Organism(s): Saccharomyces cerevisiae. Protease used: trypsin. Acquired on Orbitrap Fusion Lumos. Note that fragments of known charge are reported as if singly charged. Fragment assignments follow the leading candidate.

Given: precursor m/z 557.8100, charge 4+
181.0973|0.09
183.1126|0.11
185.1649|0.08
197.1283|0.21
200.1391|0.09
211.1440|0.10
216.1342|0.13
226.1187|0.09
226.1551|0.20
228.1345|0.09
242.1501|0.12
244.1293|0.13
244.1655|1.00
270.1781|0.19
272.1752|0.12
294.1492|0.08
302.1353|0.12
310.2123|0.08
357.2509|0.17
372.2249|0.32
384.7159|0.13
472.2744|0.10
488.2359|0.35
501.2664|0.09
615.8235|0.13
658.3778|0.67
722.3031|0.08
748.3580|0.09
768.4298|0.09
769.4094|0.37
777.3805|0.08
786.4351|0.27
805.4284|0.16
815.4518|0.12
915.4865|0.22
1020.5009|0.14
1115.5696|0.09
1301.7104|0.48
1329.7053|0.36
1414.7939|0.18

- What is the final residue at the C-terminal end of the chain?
  Lysine (K)

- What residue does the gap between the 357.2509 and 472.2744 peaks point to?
  It works out to 115.0235, which fits aspartate (D) (residue mass 115.0269).

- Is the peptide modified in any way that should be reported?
  No.

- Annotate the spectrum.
  197.1283 → internal PV
200.1391 → internal QV-CO
211.1440 → internal LP
216.1342 → internal SK
226.1551 → y2-H2O
228.1345 → internal QV
242.1501 → internal LQ
244.1293 → internal KD
244.1655 → y2
302.1353 → internal VSD
310.2123 → internal LPV
357.2509 → y3
384.7159 → y7-H2O(2+)
472.2744 → y4
501.2664 → b5
615.8235 → b11(2+)
658.3778 → y6
768.4298 → y7-H2O
769.4094 → y7-NH3
777.3805 → b7
786.4351 → y7
1020.5009 → b9
1115.5696 → b10-H2O
1301.7104 → a12
1329.7053 → b12

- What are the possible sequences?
  GISKDEFDKLPVLQVSDLPK
Certainty: 0.99

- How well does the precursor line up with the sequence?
  Calculated m/z 557.8098 implies an error of +0.4 ppm.

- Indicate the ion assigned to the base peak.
  The identity of the m/z 244.1655 peak is y2: the last 2 residues (PK), charge 1+.